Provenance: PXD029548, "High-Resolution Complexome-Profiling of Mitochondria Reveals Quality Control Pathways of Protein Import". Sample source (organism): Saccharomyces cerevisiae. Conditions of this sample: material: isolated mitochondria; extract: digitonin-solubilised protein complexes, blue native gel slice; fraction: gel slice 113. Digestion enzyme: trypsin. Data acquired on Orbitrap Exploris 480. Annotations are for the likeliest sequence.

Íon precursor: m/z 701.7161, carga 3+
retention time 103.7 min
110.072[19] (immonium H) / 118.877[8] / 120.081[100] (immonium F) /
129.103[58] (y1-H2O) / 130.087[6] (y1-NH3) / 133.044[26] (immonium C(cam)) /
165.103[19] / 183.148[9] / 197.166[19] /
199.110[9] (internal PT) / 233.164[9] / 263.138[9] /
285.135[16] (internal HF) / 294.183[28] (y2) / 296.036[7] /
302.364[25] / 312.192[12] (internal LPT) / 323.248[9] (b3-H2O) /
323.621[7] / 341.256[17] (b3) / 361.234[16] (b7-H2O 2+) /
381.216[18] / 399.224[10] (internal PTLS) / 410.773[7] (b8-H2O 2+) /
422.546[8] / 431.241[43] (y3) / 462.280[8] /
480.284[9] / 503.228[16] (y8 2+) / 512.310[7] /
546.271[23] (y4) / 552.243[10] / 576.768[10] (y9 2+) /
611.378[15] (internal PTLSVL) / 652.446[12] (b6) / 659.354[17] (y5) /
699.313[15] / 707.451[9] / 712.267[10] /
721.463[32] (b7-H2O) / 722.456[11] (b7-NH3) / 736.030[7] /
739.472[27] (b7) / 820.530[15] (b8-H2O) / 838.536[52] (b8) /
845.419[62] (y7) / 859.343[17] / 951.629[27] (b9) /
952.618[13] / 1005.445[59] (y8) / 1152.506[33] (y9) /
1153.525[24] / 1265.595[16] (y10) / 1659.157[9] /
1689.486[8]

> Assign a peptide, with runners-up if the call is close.
1. KVLPTLSVLFC[+57.0215]GEIDHFK (prob. 99%)

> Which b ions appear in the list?
b3, b6, b7, b8 and b9.